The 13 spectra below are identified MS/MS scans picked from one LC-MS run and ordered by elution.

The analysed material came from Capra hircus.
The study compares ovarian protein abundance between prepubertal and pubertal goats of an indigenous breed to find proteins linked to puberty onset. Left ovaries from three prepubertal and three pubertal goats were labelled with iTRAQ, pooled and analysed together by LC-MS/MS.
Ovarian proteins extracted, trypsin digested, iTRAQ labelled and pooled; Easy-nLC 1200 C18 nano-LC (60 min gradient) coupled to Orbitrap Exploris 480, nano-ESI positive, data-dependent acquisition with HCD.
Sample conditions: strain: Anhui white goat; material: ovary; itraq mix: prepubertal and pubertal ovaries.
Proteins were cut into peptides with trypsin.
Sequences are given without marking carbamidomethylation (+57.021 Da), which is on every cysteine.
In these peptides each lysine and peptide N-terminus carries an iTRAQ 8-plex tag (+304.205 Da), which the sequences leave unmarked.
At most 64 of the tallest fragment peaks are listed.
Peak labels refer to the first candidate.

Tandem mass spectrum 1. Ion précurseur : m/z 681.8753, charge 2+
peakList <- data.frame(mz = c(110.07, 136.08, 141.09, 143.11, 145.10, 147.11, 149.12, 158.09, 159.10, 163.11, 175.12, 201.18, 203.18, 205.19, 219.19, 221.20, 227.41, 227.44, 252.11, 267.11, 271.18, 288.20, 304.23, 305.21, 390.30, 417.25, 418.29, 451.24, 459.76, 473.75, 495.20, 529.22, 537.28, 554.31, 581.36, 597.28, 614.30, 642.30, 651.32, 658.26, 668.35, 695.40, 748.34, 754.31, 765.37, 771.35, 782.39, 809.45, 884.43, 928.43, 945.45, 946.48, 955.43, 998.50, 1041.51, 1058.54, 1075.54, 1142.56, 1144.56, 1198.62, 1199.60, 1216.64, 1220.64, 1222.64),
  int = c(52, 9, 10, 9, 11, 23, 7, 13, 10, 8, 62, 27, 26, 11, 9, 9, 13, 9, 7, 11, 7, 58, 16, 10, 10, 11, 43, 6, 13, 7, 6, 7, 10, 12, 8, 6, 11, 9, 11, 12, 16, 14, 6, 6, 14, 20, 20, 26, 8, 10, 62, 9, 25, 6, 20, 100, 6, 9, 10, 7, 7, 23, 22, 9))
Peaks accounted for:
H immonium 110.07
Y immonium 136.08
y1-NH3 158.09
y1 175.12
internal-NH 252.11
internal-HE 267.11
y2-NH3 271.18
y2 288.20
a1 390.30
y3 417.25
b1 418.29
b5²⁺ 473.75
internal-NNHE 495.20
y4-NH3 537.28
y4 554.31
b2 581.36
y5-NH3 651.32
y5 668.35
b3 695.40
y6-NH3 765.37
y6 782.39
b4 809.45
y7-NH3 928.43
y7 945.45
b6 1075.54
Sequence: LYNNHEIR
Probability correct: 99%
Modified residues: only the fixed ones; Cleavages seen: 7 of 7; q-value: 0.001; Order not shown by the fragments: none

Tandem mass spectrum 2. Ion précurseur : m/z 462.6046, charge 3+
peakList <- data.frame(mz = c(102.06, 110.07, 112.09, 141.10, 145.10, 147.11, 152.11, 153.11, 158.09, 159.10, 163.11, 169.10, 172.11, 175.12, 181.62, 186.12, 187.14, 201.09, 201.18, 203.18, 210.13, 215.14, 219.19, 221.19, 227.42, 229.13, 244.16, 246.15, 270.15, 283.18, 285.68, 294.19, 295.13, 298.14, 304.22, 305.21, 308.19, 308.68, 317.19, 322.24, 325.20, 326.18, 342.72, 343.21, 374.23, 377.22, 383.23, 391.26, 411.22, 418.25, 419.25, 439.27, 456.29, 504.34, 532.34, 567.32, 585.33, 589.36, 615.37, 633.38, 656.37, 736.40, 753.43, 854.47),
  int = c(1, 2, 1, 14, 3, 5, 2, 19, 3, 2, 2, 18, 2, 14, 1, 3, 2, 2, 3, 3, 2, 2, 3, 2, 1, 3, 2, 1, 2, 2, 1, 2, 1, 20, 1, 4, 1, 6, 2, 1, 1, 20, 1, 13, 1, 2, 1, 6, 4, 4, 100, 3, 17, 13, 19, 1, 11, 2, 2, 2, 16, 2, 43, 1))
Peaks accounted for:
E immonium 102.06
R-NH3 immonium 112.09
internal-PA-CO 141.10
y1-NH3 158.09
internal-PA 169.10
y3²⁺ 172.11
y1 175.12
internal-IT-CO 187.14
internal-AE 201.09
internal-IT 215.14
y2-NH3 229.13
y2 246.15
internal-TPA 270.15
internal-PAE 298.14
intact tag 305.21
y3-H2O 325.20
y3-NH3 326.18
y3 343.21
y7²⁺ 377.22
internal-ITPA 383.23
a1 391.26
internal-PAEL 411.22
b1 419.25
y4-NH3 439.27
y4 456.29
a2 504.34
b2 532.34
y5-H2O 567.32
y5 585.33
b3-H2O 615.37
b3 633.38
y6 656.37
y7-NH3 736.40
y7 753.43
y8 854.47
Sequence: NITPAELPAR
Probability correct: 99%
Modified residues: only the fixed ones; Cleavages seen: 9 of 9; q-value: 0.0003; Order not shown by the fragments: none

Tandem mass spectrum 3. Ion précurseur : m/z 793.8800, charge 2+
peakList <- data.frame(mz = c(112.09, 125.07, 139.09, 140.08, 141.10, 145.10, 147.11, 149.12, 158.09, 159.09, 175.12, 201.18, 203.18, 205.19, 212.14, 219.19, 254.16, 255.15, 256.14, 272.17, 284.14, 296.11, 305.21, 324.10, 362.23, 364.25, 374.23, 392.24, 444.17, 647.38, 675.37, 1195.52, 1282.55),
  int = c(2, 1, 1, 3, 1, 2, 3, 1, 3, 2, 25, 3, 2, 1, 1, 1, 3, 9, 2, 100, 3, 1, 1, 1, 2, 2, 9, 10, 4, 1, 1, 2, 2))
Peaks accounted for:
R-NH3 immonium 112.09
y1-NH3 158.09
W immonium 159.09
y1 175.12
y2-H2O 254.16
y2-NH3 255.15
internal-PW-CO 256.14
y2 272.17
internal-PW 284.14
internal-CY-CO 296.11
internal-CY 324.10
a1 364.25
b1 392.24
internal-PWC 444.17
a3 647.38
b3 675.37
y9 1195.52
Sequence: SPWCYTTDPR
Probability correct: 90%
Modified residues: only the fixed ones; Cleavages seen: 4 of 9; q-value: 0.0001; From protein: Plasminogen (PLG, Q7M323); Order not shown by the fragments: P2-W3, C4-D8

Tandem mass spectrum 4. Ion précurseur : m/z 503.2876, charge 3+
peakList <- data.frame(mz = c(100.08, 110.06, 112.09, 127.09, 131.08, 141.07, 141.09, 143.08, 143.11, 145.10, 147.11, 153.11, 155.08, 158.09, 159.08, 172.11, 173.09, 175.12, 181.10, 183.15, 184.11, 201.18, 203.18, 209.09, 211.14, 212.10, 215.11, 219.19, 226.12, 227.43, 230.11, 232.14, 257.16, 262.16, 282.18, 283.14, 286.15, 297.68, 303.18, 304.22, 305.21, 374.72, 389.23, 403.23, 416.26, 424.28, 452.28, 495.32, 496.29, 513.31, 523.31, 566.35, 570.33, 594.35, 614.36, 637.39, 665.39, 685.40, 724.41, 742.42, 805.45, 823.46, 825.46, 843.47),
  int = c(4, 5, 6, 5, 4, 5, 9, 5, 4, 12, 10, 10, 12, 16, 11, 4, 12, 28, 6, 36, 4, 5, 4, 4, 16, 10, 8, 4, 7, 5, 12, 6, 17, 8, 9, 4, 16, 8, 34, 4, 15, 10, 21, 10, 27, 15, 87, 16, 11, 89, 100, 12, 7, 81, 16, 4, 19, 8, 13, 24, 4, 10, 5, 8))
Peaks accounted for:
R-NH3 immonium 112.09
internal-TG-CO 131.08
internal-TG-H2O 141.07
internal-AA 143.08
internal-AT-H2O 155.08
y1-NH3 158.09
internal-TG 159.08
internal-AT 173.09
y1 175.12
internal-PI-CO 183.15
internal-PI 211.14
internal-ATG-H2O 212.10
y2-NH3 215.11
internal-ATG 230.11
y2 232.14
y5²⁺ 257.16
internal-PIA 282.18
y3-NH3 286.15
y3 303.18
y4 416.26
a1 424.28
b1 452.28
a2 495.32
y5-NH3 496.29
y5 513.31
b2 523.31
a3 566.35
b3 594.35
y6 614.36
a4 637.39
b4 665.39
y7 685.40
y8-H2O 724.41
y8 742.42
b6-H2O 805.45
b6 823.46
y9-H2O 825.46
y9 843.47
Sequence: FAAATGATPIAGR
Probability correct: 99%
Modified residues: only the fixed ones; Cleavages seen: 12 of 12; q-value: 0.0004; Order not shown by the fragments: none

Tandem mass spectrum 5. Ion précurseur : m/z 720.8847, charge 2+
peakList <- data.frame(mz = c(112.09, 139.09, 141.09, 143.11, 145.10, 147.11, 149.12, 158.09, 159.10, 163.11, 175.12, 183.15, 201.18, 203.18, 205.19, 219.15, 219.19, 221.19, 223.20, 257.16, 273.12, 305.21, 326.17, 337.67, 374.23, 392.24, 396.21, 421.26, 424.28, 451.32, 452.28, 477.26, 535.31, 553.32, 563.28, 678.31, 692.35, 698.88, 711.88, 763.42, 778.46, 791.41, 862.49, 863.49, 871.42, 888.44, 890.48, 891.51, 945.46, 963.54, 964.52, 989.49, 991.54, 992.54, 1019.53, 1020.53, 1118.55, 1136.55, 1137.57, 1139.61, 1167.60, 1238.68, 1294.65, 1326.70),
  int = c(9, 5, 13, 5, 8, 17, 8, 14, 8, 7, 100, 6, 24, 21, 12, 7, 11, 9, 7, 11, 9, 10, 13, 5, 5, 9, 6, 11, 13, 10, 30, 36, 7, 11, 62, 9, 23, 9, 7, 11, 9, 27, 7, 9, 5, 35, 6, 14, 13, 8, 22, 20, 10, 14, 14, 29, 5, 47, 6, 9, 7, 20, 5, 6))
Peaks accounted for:
R-NH3 immonium 112.09
y1-NH3 158.09
y1 175.12
y2-NH3 273.12
internal-PLD 326.17
b2 553.32
y5 563.28
y6 678.31
prec-H2O²⁺ 711.88
y8-NH3 871.42
y8 888.44
y9 989.49
Sequence: FTPLDSSVDR
Probability correct: 99%
Modified residues: only the fixed ones; Cleavages seen: 5 of 9; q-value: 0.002; Order not shown by the fragments: P3-L4, S6-D9

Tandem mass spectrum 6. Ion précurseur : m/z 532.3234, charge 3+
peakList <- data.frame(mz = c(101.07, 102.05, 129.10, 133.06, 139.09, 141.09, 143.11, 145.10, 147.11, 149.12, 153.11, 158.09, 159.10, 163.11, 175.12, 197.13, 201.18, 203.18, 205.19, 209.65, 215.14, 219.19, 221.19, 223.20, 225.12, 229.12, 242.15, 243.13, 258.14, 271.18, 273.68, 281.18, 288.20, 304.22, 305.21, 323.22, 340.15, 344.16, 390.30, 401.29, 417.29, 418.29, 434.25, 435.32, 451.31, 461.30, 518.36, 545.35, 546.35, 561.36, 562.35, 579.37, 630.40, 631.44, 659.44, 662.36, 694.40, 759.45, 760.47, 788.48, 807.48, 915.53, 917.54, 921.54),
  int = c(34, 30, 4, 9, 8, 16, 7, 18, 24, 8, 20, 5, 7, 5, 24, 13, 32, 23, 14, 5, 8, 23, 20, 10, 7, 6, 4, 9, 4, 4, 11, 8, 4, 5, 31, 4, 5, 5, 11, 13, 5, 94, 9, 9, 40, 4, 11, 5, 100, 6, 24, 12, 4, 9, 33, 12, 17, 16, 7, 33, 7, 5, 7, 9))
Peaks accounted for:
Q immonium 101.07
E immonium 102.05
intact tag 305.21
a1 390.30
b1 418.29
y1 451.31
a2 518.36
b2 546.35
y2-H2O 561.36
y2-NH3 562.35
y2 579.37
a3 631.44
b3 659.44
y3 694.40
b4 788.48
y4 807.48
Sequence: LQLEIDQK
Probability correct: 99%
Modified residues: only the fixed ones; Cleavages seen: 7 of 7; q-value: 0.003; Order not shown by the fragments: none

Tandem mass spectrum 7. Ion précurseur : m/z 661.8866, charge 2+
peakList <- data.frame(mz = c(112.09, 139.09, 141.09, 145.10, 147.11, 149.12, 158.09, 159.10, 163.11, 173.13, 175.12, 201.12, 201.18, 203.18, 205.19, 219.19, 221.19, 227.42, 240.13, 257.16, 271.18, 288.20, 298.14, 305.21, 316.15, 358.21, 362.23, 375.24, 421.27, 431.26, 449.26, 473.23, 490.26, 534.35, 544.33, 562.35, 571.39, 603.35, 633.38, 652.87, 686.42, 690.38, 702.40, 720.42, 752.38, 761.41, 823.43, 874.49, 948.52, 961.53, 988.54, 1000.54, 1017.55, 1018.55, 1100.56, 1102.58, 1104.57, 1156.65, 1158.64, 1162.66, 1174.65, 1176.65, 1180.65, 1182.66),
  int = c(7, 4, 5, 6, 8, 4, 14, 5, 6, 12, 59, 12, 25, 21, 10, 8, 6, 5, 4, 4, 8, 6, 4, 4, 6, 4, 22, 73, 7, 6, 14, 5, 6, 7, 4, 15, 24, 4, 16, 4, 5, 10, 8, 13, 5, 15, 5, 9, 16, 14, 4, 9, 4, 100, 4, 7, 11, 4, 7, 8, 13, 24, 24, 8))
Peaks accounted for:
R-NH3 immonium 112.09
y1-NH3 158.09
internal-SL-CO 173.13
y1 175.12
internal-SL 201.12
y2-NH3 271.18
y2 288.20
internal-SLD-H2O 298.14
internal-SLD 316.15
y3-NH3 358.21
b1 362.23
y3 375.24
a2 421.27
b2-H2O 431.26
b2 449.26
y4-NH3 473.23
y4 490.26
a3 534.35
b3-H2O 544.33
b3 562.35
y5 603.35
b4 633.38
prec-H2O²⁺ 652.87
y6 690.38
b5-H2O 702.40
b5 720.42
y7 761.41
y8 874.49
b7 948.52
y9 961.53
b8-H2O 1017.55
Sequence: GSLASLDSLR
Probability correct: 90%
Modified residues: only the fixed ones; Cleavages seen: 9 of 9; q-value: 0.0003; Order not shown by the fragments: none

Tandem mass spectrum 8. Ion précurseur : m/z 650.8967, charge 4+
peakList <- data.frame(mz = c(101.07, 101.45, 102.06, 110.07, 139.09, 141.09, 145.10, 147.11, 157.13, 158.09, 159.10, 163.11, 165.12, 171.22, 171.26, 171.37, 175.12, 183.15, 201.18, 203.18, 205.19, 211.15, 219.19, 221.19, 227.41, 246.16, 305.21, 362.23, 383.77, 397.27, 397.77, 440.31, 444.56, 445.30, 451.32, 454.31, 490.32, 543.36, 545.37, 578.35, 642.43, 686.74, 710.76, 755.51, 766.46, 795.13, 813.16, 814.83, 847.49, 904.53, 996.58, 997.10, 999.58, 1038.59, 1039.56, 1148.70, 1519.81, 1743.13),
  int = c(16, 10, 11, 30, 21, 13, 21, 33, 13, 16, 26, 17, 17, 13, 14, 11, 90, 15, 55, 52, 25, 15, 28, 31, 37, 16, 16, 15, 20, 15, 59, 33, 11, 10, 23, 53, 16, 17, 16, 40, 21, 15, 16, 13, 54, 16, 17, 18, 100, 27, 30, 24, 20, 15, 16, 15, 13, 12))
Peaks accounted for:
E immonium 102.06
y1-NH3 158.09
y1 175.12
y2 246.16
intact tag 305.21
b1 362.23
b2²⁺ 397.77
b3²⁺ 454.31
y5 543.36
y10²⁺ 578.35
y6 642.43
b13³⁺ 686.74
y7 755.51
y15²⁺ 847.49
y9 999.58
Sequence: GKLPIVNDRDELVAIIAR
Probability correct: 99%
Modified residues: only the fixed ones; Cleavages seen: 10 of 17; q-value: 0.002; Order not shown by the fragments: P4-D8, D10-E11, A14-I16

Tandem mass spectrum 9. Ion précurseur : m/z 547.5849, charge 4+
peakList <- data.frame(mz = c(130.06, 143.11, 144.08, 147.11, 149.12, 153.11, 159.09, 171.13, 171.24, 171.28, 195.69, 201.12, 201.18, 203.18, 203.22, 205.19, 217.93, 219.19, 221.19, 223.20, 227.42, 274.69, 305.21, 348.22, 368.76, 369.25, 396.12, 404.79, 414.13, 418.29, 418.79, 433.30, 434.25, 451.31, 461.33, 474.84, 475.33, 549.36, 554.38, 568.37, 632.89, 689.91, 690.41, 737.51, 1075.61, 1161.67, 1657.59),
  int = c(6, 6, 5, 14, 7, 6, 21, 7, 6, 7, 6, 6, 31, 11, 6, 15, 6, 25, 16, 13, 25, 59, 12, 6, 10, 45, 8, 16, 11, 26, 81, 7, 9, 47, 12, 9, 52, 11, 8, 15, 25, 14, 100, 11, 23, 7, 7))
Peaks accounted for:
W immonium 159.09
y2²⁺ 274.69
intact tag 305.21
y3²⁺ 348.22
b1²⁺ 369.25
b2²⁺ 418.79
y1 451.31
b3²⁺ 475.33
b4²⁺ 568.37
b5²⁺ 632.89
b6²⁺ 690.41
b1 737.51
Sequence: KVIWEDIFPK
Probability correct: 99%
Modified residues: only the fixed ones; Cleavages seen: 9 of 9; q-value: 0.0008; From protein: Glycogen debranching enzyme (AGL, A0A452FWP3); Order not shown by the fragments: none

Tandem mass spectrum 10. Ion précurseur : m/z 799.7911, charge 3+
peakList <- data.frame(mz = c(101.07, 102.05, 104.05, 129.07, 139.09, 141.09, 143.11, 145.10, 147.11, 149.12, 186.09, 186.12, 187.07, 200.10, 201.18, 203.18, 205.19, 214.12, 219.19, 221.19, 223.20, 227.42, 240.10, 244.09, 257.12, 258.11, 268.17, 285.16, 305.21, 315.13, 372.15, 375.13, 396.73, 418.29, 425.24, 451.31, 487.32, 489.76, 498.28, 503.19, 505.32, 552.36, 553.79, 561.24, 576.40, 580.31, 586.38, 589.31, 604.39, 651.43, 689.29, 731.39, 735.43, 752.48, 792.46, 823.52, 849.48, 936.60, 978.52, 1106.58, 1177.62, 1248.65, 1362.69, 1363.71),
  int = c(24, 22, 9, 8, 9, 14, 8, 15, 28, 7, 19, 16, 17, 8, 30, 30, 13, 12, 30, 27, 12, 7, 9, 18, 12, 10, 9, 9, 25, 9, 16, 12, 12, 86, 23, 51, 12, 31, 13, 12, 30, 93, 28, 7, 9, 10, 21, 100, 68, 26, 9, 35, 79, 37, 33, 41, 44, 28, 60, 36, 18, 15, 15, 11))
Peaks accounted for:
Q immonium 101.07
E immonium 102.05
M immonium 104.05
internal-AN 186.09
internal-NV-CO 186.12
internal-GE 187.07
internal-QA 200.10
internal-NV 214.12
internal-EQ-H2O 240.10
internal-GGE 244.09
internal-AAN 257.12
internal-EQ 258.11
internal-ANV 285.16
intact tag 305.21
internal-GEQ 315.13
internal-GGEQ 372.15
internal-MGGE 375.13
b1 418.29
y1 451.31
b2-H2O 487.32
b2 505.32
y2 552.36
a3 576.40
b3-H2O 586.38
b3 604.39
y3 651.43
b4 735.43
y4 752.48
b5 792.46
y5 823.52
b6 849.48
y6 936.60
b7 978.52
b8 1106.58
b9 1177.62
b10 1248.65
b11 1362.69
Sequence: ISVMGGEQAANVLATVTK
Probability correct: 99%
Modified residues: only the fixed ones; Cleavages seen: 17 of 17; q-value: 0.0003; Order not shown by the fragments: none

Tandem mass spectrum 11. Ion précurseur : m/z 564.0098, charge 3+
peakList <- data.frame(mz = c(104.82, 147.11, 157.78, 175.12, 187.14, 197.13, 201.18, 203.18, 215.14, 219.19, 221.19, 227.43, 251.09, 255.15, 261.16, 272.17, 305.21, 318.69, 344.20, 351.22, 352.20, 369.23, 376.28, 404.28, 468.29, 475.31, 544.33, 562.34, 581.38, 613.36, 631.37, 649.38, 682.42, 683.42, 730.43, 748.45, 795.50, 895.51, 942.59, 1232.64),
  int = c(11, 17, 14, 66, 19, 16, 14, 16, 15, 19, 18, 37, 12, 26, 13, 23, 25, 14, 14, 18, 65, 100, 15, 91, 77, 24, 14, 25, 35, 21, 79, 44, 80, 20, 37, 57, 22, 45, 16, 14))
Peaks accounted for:
y1 175.12
internal-IT-CO 187.14
internal-VP 197.13
internal-IT 215.14
y2-NH3 255.15
internal-FI 261.16
y2 272.17
intact tag 305.21
y3-NH3 352.20
y3 369.23
a1 376.28
b1 404.28
y4 468.29
b2 475.31
b3-H2O 544.33
b3 562.34
y5 581.38
b4-H2O 631.37
b4 649.38
y6 682.42
b5-H2O 730.43
b5 748.45
y7 795.50
b6 895.51
y8 942.59
Sequence: VASSVFITLVPPR
Probability correct: 99%
Modified residues: only the fixed ones; Cleavages seen: 12 of 12; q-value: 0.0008; Order not shown by the fragments: none

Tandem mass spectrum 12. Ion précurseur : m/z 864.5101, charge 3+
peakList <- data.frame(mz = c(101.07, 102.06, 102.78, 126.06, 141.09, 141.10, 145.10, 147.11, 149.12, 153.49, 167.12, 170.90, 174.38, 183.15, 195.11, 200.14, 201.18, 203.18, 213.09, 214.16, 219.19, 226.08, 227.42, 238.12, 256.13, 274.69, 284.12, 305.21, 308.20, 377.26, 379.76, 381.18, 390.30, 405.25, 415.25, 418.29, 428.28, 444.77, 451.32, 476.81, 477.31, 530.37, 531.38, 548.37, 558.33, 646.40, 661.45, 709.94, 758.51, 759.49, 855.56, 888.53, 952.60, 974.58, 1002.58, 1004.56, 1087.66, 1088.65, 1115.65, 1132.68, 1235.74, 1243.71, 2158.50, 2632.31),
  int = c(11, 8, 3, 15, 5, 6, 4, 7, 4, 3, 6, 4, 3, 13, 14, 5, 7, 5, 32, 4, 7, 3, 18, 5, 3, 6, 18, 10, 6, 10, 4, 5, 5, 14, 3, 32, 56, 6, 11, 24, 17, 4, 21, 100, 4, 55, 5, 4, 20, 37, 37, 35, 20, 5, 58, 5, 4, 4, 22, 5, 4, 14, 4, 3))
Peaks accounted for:
Q immonium 101.07
E immonium 102.06
internal-PP-CO 167.12
internal-PP 195.11
internal-PD 213.09
y2²⁺ 274.69
internal-PDA 284.12
internal-PPI 308.20
y4²⁺ 379.76
a1 390.30
internal-PPPI 405.25
b1 418.29
y5²⁺ 428.28
y1 451.32
y6²⁺ 476.81
b2 531.38
y2 548.37
b3 646.40
y3 661.45
y4 758.51
b4 759.49
y5 855.56
b5 888.53
y6 952.60
a6 974.58
b6 1002.58
a7 1087.66
b7 1115.65
y9 1235.74
b8 1243.71
Sequence: LLDLENIQIPDAPPPIPK
Probability correct: 99%
Modified residues: only the fixed ones; Cleavages seen: 15 of 17; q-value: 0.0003; From protein: Engulfment and cell motility 1 (ELMO1, A0A452FGG1); Order not shown by the fragments: P10-A12

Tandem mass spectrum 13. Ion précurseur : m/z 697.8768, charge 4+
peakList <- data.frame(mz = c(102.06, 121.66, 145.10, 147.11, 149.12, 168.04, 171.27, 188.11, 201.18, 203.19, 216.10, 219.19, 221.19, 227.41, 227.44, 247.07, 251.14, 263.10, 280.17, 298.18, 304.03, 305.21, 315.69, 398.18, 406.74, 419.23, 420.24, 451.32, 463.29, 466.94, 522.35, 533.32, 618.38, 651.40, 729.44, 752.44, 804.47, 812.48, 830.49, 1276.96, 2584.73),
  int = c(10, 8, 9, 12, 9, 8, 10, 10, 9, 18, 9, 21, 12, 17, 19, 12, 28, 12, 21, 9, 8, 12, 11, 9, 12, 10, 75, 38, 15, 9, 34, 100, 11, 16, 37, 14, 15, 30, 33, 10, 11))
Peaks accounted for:
E immonium 102.06
internal-MD 247.07
internal-FD 263.10
intact tag 305.21
b1 420.24
y1 451.32
y2 522.35
b2 533.32
y3 651.40
b4 729.44
y4 752.44
b5-H2O 812.48
b5 830.49
Sequence: DIPVTIMDVFDQSALSTEAK
Probability correct: 90%
Modified residues: only the fixed ones; Cleavages seen: 8 of 19; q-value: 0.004; From protein: Maspardin (SPG21, A0A8C2PK57); Order not shown by the fragments: P3-V4, I6-S16